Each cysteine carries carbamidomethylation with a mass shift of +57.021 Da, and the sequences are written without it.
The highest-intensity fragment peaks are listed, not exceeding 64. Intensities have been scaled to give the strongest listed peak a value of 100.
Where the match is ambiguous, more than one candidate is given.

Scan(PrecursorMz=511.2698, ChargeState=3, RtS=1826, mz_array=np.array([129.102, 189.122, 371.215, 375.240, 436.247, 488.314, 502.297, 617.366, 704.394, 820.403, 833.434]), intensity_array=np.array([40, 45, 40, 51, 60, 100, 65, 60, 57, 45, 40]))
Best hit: GLTVQEAESELLSR
Certainty: 90%
Precursor mass error: -0.9 ppm
Backbone bonds with an ion: 6 of 13
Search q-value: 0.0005
Order not shown by the fragments: G1-V4, Q5-A7, L12-R14
Assignments:
- 371.215: b4+
- 375.240: y3+
- 488.314: y4+
- 617.366: y5+
- 704.394: y6+
- 833.434: y7+

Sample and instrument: Sampled organism(s): Opisthorchis viverrini. The sample: material: 120k extracellular vesicles from adult worm excretory/secretory products; medium: RPMI 1640 with 1% glucose; extract: intravesicular cargo proteins (sonication release); fraction: gel slice 3. Proteins were proteolysed with trypsin. Spectrometer: TripleTOF 6600.